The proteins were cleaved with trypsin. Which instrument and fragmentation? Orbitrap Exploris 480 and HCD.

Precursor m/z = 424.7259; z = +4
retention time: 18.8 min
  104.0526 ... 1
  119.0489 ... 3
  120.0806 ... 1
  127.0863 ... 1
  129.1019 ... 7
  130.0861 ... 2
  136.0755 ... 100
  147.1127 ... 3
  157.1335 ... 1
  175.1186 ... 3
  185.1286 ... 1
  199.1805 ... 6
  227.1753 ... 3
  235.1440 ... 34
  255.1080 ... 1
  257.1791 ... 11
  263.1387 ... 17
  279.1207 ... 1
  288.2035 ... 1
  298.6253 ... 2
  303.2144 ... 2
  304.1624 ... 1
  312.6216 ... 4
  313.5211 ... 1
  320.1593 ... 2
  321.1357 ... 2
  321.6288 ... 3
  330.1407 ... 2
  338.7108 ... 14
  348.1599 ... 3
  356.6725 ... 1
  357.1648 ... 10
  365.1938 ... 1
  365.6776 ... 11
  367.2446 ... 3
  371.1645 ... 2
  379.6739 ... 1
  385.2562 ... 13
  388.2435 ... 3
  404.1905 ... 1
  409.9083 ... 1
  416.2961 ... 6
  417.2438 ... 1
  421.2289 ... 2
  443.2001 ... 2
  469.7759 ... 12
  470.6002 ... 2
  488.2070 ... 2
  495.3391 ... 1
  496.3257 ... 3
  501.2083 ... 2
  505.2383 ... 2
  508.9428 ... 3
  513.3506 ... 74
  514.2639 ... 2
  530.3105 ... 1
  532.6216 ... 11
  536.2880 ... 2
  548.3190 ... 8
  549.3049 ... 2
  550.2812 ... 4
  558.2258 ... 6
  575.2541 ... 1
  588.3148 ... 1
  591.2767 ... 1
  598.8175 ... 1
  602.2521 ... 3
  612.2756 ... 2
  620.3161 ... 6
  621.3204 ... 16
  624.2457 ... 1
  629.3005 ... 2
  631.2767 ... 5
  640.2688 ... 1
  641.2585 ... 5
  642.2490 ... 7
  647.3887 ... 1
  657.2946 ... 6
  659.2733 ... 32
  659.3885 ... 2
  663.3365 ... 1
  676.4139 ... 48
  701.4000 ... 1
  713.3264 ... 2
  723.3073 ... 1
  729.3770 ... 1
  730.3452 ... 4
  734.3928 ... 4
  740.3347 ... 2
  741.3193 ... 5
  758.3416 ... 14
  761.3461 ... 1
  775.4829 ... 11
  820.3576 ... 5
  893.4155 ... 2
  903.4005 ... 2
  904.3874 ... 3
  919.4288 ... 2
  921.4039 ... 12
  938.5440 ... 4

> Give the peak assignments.
| m/z | ion |
|---|---|
| 147.1127 | y1 |
| 303.2144 | y2 |
| 416.2961 | y3 |
| 513.3506 | y4 |
| 257.1791 | y4++ |
| 676.4139 | y5 |
| 338.7108 | y5++ |
| 775.4829 | y6 |
| 388.2435 | y6++ |
| 938.5440 | y7 |
| 469.7759 | y7++ |
| 313.5211 | y7+++ |
| 488.2070 | b4 |
| 602.2521 | b5 |
| 659.2733 | b6 |
| 330.1407 | b6++ |
| 758.3416 | b7 |
| 379.6739 | b7++ |
| 921.4039 | b8 |
| 129.1019 | y1-H2O |
| 130.0861 | y1-NH3 |
| 495.3391 | y4-H2O |
| 496.3257 | y4-NH3 |
| 659.3885 | y5-NH3 |
| 641.2585 | b6-H2O |
| 642.2490 | b6-NH3 |
| 321.1357 | b6-H2O++ |
| 321.6288 | b6-NH3++ |
| 740.3347 | b7-H2O |
| 741.3193 | b7-NH3 |
| 371.1645 | b7-NH3++ |
| 903.4005 | b8-H2O |
| 631.2767 | a6 |
| 730.3452 | a7 |
| 893.4155 | a8 |
| 235.1440 | int(VY-CO) |
| 263.1387 | int(VY) |
| 320.1593 | int(GVY) |
| 367.2446 | int(PLR) |
| 443.2001 | int(RDNG) |
| 501.2083 | int(DRDN) |
| 530.3105 | int(YPLR) |
| 136.0755 | imm. Y |

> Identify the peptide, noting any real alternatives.
TDRDNGVYVYPLRK (confidence 0.99)

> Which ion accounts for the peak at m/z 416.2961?
m/z 416.2961 represents y3, namely the last 3 residues (LRK), charge 1+.